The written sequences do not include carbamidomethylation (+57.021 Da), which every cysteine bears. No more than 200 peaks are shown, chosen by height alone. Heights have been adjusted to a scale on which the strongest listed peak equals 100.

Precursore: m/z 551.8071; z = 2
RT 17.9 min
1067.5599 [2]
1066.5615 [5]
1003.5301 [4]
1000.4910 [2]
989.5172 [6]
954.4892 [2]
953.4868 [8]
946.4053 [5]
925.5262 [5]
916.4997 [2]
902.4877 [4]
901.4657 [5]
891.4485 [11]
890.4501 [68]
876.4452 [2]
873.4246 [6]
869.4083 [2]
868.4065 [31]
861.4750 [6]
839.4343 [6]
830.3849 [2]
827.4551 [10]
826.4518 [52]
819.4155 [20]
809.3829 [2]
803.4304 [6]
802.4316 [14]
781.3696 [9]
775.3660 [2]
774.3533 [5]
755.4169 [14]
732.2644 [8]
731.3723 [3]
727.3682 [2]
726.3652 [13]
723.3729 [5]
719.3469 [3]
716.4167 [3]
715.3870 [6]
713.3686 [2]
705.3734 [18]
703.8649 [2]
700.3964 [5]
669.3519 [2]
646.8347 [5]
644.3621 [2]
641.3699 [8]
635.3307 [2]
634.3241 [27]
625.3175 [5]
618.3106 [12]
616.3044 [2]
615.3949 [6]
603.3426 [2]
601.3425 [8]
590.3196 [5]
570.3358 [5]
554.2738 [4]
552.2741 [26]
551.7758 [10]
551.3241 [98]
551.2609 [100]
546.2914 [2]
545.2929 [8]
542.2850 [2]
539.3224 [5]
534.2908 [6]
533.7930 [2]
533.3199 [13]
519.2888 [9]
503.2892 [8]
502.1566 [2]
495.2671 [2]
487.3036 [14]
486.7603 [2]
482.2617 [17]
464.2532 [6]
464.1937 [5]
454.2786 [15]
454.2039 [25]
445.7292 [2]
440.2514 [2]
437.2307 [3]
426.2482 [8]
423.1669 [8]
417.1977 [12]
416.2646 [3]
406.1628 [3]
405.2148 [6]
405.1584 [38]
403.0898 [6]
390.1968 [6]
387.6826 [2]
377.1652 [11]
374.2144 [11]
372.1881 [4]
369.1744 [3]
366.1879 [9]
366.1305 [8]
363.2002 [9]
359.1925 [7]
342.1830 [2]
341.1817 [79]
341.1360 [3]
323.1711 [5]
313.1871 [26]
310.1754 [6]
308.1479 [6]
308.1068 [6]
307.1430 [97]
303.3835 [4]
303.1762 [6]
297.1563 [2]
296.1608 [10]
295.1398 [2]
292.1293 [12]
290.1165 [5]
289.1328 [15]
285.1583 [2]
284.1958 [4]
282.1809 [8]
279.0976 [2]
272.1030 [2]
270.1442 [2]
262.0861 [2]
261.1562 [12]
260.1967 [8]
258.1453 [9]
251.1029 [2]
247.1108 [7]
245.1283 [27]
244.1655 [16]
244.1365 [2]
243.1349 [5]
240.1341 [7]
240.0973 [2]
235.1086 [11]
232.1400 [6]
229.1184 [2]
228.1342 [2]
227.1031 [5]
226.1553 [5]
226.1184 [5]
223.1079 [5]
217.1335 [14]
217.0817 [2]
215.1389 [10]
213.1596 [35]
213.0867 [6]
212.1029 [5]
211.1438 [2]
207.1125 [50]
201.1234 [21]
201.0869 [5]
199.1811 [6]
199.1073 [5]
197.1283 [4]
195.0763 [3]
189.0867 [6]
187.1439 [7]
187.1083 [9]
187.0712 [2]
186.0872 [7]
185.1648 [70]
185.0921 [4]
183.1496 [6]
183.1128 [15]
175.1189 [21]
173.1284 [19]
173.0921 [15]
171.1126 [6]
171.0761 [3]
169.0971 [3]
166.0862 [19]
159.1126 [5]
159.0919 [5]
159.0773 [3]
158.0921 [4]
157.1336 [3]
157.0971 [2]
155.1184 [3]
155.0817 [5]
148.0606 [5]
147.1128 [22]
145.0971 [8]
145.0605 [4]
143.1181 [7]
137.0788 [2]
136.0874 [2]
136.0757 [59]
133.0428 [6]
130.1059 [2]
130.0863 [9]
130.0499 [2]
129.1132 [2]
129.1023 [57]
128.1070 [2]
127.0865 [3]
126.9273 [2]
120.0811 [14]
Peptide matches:
#1 LVANAM(+15.99)LAQR (0.99)
PTMs: oxidation on M6 | Chemical formula: C46H83N15O14S | Calculated monoisotopic mass: 1101.5965 Da | Precursor error: +2.9 ppm | Backbone bonds with an ion: 8 of 9 | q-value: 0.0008 | Measured neutral mass: 1101.600 Da | Residues whose order the peaks leave open: A5-M6
Peak annotations: 129.1132 (R immonium); 158.0921 (y1-NH3); 175.1189 (y1); 185.1648 (a2); 213.1596 (b2); 284.1958 (b3); 303.1762 (y2); 374.2144 (y3); 445.7292 (y8++); 487.3036 (y4); 495.2671 (y9++); 570.3358 (y5-CH4SO); 616.3044 (b6); 641.3699 (y6-CH4SO); 705.3734 (y6); 755.4169 (y7-CH4SO); 819.4155 (y7); 826.4518 (y8-CH4SO); 827.4551 (y8-CH4SO isotope); 873.4246 (y8-NH3); 890.4501 (y8); 891.4485 (y8 isotope); 925.5262 (y9-CH4SO); 989.5172 (y9)

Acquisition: Proteolytic enzyme: trypsin. MS2 fragmentation method: HCD.